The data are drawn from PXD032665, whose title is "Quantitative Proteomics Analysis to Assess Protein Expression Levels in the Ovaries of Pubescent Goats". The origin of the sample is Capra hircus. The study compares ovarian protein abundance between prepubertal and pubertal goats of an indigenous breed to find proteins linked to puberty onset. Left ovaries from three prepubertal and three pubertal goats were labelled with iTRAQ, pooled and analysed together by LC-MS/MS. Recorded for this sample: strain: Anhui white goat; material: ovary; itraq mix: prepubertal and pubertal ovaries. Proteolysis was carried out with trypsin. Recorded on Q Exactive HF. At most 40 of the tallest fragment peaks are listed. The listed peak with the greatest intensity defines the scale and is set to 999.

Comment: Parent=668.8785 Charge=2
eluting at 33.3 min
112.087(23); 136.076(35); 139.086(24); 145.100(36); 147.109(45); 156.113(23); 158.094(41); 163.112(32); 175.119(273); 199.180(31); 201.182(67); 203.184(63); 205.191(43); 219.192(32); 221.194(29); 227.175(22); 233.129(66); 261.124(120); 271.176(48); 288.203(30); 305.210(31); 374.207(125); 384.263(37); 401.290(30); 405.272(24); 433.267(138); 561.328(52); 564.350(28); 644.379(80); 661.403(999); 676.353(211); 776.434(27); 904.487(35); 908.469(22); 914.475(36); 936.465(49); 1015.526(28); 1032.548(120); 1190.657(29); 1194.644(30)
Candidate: [+304.2054]-QQDPYLLR (almost certain, 99%)
Calculated mass: 1335.7454 Da
Mass error: -2.2 ppm
Share of listed intensity explained: 80%
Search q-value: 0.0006
Order not fixed by the main ion series: none
Assignments:
112.087(23) [imm(R-NH3)]; 136.076(35) [imm(Y)]; 139.086(24) [?]; 145.100(36) [?]; 147.109(45) [?]; 156.113(23) [?]; 158.094(41) [y1-NH3]; 163.112(32) [?]; 175.119(273) [y1]; 199.180(31) [int LL-CO]; 201.182(67) [?]; 203.184(63) [?]; 205.191(43) [?]; 219.192(32) [?]; 221.194(29) [?]; 227.175(22) [int LL]; 233.129(66) [int PY-CO]; 261.124(120) [int PY]; 271.176(48) [y2-NH3]; 288.203(30) [y2]; 305.210(31) [cleaved tag]; 374.207(125) [int PYL]; 384.263(37) [y3-NH3]; 401.290(30) [y3]; 405.272(24) [a1]; 433.267(138) [b1]; 561.328(52) [b2]; 564.350(28) [y4]; 644.379(80) [y5-NH3]; 661.403(999) [y5]; 676.353(211) [b3]; 776.434(27) [y6]; 904.487(35) [y7]; 908.469(22) [?]; 914.475(36) [?]; 936.465(49) [b5]; 1015.526(28) [?]; 1032.548(120) [?]; 1190.657(29) [?]; 1194.644(30) [?]